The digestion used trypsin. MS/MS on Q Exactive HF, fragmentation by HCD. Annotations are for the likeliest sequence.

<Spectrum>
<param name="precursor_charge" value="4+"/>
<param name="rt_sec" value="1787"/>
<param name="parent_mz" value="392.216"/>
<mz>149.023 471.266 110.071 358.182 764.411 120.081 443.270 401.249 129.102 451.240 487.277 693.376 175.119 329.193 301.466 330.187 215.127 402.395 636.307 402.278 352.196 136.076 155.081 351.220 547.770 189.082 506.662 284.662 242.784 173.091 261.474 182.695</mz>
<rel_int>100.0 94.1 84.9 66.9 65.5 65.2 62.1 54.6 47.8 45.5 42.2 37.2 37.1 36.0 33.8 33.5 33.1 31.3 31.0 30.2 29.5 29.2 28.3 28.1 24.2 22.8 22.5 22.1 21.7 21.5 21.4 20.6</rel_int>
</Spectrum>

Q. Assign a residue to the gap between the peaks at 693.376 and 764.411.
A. gap=71.035; residue=alanine (A); residue mass=71.037

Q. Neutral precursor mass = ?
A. 1564.835 Da = 4 × (m/z − 1.00728).

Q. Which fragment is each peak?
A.
ion	m/z
y1	175.12
y3	329.19
y6	693.38
y7	764.41
y8^2+	451.24
b4	358.18
b5	471.27
b6^2+	284.66
a4	330.19
a5	443.27
imm H	110.07

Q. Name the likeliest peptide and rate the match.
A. RGGSLPPHAQVHGPR
How sure: 99%

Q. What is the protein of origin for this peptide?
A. Basement membrane-specific heparan sulfate proteoglycan core protein (A0A481BCW8), residues 2092 to 2106 (shared; other genes: 13).